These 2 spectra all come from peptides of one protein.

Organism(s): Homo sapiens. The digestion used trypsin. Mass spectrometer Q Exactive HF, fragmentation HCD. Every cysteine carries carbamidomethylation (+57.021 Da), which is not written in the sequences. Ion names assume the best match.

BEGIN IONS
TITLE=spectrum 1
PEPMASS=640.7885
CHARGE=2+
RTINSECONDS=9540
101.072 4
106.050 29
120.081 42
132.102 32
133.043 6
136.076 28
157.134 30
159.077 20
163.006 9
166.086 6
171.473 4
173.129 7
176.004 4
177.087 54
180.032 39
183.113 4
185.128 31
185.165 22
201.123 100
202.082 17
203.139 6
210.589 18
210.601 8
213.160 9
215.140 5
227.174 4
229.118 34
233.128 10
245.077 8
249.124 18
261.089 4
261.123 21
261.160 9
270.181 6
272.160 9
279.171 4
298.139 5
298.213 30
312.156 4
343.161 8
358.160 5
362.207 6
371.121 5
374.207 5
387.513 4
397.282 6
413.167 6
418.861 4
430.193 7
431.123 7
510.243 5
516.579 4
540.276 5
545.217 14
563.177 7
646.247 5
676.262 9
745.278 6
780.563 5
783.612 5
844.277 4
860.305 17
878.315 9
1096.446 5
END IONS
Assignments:
106.050	y1 +S
177.087	y2 +A
229.118	b2 +DL
343.161	b3 +N
430.193	b4 +S
545.217	b5 +D
676.262	b6 +M
878.315	b8 +DS
159.077	y2-H2O
272.160	y3-H2O
413.167	b4-NH3
860.305	b8-H2O
201.123	a2
298.213	internal ILA
Interpretation: DLNSDMDSILAS (0.99)

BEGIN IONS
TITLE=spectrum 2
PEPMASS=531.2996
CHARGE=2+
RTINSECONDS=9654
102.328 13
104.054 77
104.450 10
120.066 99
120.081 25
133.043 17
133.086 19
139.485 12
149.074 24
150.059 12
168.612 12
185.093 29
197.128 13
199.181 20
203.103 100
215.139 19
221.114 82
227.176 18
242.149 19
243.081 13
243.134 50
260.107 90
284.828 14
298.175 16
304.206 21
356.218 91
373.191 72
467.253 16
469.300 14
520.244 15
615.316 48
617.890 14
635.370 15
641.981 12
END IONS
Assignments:
120.066	y1 +T
221.114	y2 +T
260.107	b2 +MQ
373.191	b3 +L
615.316	b5 +LE
203.103	y2-H2O
243.081	b2-NH3
197.128	internal IT-H2O
199.181	internal LL-CO
215.139	internal IT
227.176	internal LL
242.149	internal QL
243.134	internal LE
356.218	internal LLE
469.300	internal LLEI
104.054	imm. M
Interpretation: MQLLEIITT (0.99)

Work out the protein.
Trifunctional enzyme subunit alpha, mitochondrial (HADHA, P40939).

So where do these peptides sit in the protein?
MQLLEIITT (506-514), DLNSDMDSILAS (647-658).

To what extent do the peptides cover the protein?
They cover 3% of the protein, 21 of its 763 residues.